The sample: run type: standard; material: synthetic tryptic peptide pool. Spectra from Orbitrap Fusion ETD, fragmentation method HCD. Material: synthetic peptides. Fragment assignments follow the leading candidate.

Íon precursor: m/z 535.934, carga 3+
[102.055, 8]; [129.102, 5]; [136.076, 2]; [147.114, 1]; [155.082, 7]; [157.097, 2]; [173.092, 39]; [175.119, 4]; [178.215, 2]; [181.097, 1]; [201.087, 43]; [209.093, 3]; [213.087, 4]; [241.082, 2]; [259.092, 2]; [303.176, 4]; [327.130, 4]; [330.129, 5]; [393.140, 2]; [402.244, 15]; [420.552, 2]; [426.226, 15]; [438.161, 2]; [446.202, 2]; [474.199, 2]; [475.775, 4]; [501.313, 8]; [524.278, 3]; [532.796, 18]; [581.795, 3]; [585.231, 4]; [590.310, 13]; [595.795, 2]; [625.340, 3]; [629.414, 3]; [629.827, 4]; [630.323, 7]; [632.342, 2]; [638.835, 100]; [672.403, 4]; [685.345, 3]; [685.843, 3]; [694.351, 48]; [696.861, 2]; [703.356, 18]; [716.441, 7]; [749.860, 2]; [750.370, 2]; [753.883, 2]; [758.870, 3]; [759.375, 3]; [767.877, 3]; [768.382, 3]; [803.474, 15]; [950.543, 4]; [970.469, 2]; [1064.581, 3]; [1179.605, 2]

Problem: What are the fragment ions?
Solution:
102.06  imm E
173.09  a2
175.12  y1
201.09  b2
213.09  int. PD
241.08  int. EE-H2O
259.09  int. EE
303.18  y2
327.13  int. PDN
330.13  b3
402.24  y3
426.23  y11 3+
474.20  int. PDNF
475.78  y8 2+
501.31  y4
524.28  y9-NH3 2+
532.80  y9 2+
581.80  y10-NH3 2+
590.31  y10 2+
629.41  y5
629.83  y11-H2O 2+
630.32  y11-NH3 2+
638.84  y11 2+
694.35  y12-H2O 2+
703.36  y12 2+
716.44  y6
758.87  y13-H2O 2+
759.38  y13-H2O 2+ M+1
767.88  y13 2+
768.38  y13 2+ M+1
803.47  y7
950.54  y8
1064.58  y9
1179.61  y10

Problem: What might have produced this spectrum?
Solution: AEEPDNFSSKVVQR
Confidence in the match: confident, 99%
Not ruled out: none